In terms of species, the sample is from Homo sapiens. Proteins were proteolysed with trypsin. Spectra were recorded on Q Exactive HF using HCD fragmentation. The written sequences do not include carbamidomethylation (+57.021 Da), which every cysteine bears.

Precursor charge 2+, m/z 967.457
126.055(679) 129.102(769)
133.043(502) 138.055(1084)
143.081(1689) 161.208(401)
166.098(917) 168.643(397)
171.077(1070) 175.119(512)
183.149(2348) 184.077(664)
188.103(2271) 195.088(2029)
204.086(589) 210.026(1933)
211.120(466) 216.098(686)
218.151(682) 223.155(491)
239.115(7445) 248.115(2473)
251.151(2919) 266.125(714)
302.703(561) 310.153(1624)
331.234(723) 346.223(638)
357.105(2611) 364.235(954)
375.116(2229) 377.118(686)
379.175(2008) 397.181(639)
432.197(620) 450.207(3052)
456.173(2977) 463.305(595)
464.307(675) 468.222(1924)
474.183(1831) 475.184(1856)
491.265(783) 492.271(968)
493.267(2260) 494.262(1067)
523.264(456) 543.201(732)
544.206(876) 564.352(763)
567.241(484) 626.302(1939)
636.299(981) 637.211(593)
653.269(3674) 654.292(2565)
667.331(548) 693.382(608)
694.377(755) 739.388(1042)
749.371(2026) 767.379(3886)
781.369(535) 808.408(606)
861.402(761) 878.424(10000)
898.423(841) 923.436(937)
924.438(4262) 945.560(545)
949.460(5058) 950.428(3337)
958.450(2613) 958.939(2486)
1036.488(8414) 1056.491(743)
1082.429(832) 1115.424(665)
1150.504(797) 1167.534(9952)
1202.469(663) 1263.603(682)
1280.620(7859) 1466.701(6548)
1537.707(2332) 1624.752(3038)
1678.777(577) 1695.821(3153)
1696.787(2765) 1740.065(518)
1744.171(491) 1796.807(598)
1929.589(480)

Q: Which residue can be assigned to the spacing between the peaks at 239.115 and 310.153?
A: Observed 71.038, residue mass 71.037, matched to alanine (A).

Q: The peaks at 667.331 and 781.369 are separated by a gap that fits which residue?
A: Spacing 114.038 -> asparagine (N), residue mass 114.043.

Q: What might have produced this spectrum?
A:
- HTASAWLMSAPNSGPHNR (0.99)

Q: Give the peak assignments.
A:
y1	175.119
a2	211.120
b2	239.115
b3	310.153
b4-H2O	379.175
b4	397.181
b5-H2O	450.207
b5	468.222
y4	523.264
a6	626.302
b6-H2O	636.299
b6	654.292
y6	667.331
a7	739.388
b7-H2O	749.371
b7	767.379
y7	781.369
y8-NH3	861.402
y8	878.424
b8	898.423
y9	949.460
precursor-H2O++	958.450
precursor-NH3++	958.939
y10	1036.488
b10	1056.491
y11-NH3	1150.504
y11	1167.534
y12-NH3	1263.603
y12	1280.620
y13	1466.701
y14	1537.707
y15	1624.752
y16-NH3	1678.777
y16	1695.821

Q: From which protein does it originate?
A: N-acetylmuramoyl-L-alanine amidase (PGLYRP2, Q96PD5), residues 48 to 65.

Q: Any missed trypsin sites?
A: Missed cleavages: none.

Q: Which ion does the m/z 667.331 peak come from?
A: At m/z 667.331 the ion is y6, which denotes the last 6 residues (SGPHNR), charge 1+.

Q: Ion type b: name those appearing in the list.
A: b2, b3, b4, b5, b6, b7, b8 and b10.